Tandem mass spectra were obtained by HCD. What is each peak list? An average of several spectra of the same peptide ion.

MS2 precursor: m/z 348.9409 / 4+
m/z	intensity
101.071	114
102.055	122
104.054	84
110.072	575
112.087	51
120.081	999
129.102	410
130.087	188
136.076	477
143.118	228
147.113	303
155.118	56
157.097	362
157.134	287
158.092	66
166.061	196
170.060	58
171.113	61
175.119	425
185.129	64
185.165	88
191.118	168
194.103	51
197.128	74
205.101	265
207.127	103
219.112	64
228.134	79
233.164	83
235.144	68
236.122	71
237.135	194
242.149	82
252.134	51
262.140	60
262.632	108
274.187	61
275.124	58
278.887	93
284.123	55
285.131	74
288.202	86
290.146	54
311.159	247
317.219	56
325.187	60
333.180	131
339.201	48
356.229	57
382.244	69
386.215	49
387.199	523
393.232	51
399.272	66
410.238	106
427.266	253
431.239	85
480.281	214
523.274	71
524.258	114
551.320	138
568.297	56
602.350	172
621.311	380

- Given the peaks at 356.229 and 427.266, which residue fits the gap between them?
  Measured gap 71.037 versus residue mass 71.037: a match to alanine (A).

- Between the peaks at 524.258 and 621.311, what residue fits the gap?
  The separation is 97.053, consistent with proline (P) at residue mass 97.053.

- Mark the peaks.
  175.119 y1 +R
290.146 y2 +D
387.199 y3 +P
194.103 y3^2
524.258 y4 +H
262.632 y4^2
621.311 y5 +P
311.159 y5^2
356.229 b3 +KLN
427.266 b4 +A
158.092 y1-17
339.201 b3-17
410.238 b4-17
399.272 a4
104.054 Imm-M
110.072 Imm-H
112.087 Imm-R-17

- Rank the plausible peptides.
    KLNALTMPHPDR | secure, 99%

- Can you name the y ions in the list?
  y1, y2, y3, y4 and y5.

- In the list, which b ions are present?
  b3 and b4.

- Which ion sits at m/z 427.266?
  Identity of m/z 427.266: b4 - the first 4 residues (KLNA), charge 1+.